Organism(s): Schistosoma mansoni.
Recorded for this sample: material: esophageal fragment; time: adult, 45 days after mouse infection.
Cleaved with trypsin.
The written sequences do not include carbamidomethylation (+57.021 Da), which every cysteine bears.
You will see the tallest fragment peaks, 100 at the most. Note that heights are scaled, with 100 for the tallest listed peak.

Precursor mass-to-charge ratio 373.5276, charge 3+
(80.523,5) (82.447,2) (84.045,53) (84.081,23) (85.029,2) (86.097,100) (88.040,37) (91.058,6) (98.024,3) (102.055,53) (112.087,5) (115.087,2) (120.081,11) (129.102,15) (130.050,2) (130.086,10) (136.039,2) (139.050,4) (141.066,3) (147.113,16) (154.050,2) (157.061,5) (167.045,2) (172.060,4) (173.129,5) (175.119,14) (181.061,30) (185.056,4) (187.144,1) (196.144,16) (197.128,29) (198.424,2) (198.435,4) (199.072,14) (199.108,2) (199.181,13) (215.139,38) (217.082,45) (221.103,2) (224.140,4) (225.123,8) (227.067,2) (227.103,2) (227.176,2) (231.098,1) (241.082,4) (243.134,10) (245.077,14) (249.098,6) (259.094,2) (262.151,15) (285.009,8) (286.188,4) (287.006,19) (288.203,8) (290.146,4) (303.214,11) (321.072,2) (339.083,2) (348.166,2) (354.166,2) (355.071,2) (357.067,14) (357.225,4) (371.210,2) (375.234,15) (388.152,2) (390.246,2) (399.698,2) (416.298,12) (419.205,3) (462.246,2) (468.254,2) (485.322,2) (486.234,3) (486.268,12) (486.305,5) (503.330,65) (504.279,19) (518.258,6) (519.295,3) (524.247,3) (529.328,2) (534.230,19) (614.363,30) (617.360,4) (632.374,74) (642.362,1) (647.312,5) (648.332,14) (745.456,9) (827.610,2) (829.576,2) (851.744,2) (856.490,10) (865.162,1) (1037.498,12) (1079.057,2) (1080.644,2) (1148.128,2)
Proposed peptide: DEELESLRK 99%
Modified residues: none
Calculated mass: 1117.5615 Da
Error: -0.5 ppm
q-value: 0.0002
Neutral mass: 1117.561 Da
Residues whose order the peaks leave open: D1-E2
Labelled peaks: immonium L/I (86.097), y5 (632.374), y4 (503.330), immonium E (102.055), immonium E-H2O (84.045), a2 (217.082), internal EL-CO (215.139), a1 (88.040), y5-H2O (614.363), immonium K-NH3 (84.081), y1 (147.113), y1-H2O (129.102), b2 (245.077), y3 (416.298), internal ESLR (486.268), y2 (303.214), y1-NH3 (130.086), y7-H2O (856.490), internal EL (243.134), y6 (745.456), internal EL-H2O (225.123), y4-NH3 (486.305), immonium R-NH3 (112.087), internal SLR (357.225), y2-NH3 (286.188), internal EE-H2O (241.082), internal EE (259.094), y4-H2O (485.322), b2-H2O (227.067), internal EE-CO (231.098)
Another precursor seems to contribute: RFDDLTPEESKR (4+, m/z 373.94): y1 (175.119), y3 (390.246), b3 (419.205), b4 (534.230), b5 (647.312), y5 (648.332)